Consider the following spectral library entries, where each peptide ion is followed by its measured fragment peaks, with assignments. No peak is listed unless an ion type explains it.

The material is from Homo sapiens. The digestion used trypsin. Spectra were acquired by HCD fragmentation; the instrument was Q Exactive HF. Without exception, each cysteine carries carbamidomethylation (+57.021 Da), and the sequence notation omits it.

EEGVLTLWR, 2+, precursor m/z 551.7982
102.055:97 = a1
129.102:437 = internal GV-CO
157.097:32 = internal GV
158.093:26 = y1-NH3
159.091:66 = imm(W)
175.119:270 = y1
187.070:16 = internal EG
197.127:23 = internal LT-H2O
215.138:83 = internal LT
231.097:228 = a2
241.081:249 = b2-H2O
259.091:69 = b2
298.104:96 = b3-H2O
316.112:85 = b3
344.170:137 = y2-NH3
361.196:164 = y2
397.170:122 = b4-H2O
415.182:16 = b4
457.253:18 = y3-NH3
474.281:229 = y3
575.329:591 = y4
670.397:77 = y5-H2O
671.390:56 = y5-NH3
688.413:999 = y5
787.473:66 = y6
844.504:477 = y7
Estimated probability: 0.99

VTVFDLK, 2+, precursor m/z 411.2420
120.081:605 = imm(F)
129.102:379 = y1-H2O
130.086:193 = y1-NH3
147.113:471 = y1
173.128:999 = a2
183.113:276 = b2-H2O
201.123:677 = b2
219.149:121 = internal VF-CO
242.187:100 = y2-H2O
247.144:73 = internal VF
260.197:908 = y2
263.102:178 = internal FD
282.181:119 = b3-H2O
348.194:35 = internal TVF
357.213:21 = y3-H2O
362.171:465 = internal VFD
375.223:245 = y3
376.186:39 = internal FDL
447.260:40 = b4
463.218:195 = internal TVFD
475.257:35 = internal VFDL
504.282:24 = y4-H2O
522.292:488 = y4
621.360:628 = y5
704.399:62 = y6-H2O
722.407:536 = y6
Estimated probability: 0.99

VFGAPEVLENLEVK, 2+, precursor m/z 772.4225
120.081:670 = imm(F)
129.102:77 = y1-H2O
130.086:66 = y1-NH3
147.113:95 = y1
199.107:77 = internal PE-CO
205.096:64 = internal FG
219.149:494 = a2
227.103:229 = internal PE
246.181:84 = y2
247.144:270 = b2
304.165:999 = b3
326.171:212 = internal PEV
347.205:107 = a4
375.200:53 = b4
439.255:54 = internal PEVL
585.324:312 = y10^2
602.357:59 = y5
731.389:98 = y6
795.428:62 = b8-H2O
844.473:218 = y7
943.541:110 = y8
1072.578:69 = y9
1169.646:751 = y10
1297.683:201 = y12
Estimated probability: 0.99

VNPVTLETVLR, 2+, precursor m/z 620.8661
169.133:544 = internal PV-CO
175.119:145 = y1
186.123:185 = a2
197.092:185 = b2-NH3
197.128:227 = internal PV
201.123:49 = internal VT
214.118:670 = b2
280.166:59 = internal PVT-H2O
298.175:108 = internal PVT
311.171:76 = b3
488.318:143 = y4
505.305:92 = y9-H2O^2
514.311:123 = y9^2
540.302:60 = internal PVTLE
617.360:244 = y5
730.444:235 = y6
831.492:999 = y7
912.547:50 = y8-H2O
930.561:244 = y8
1027.613:645 = y9
Estimated probability: 0.99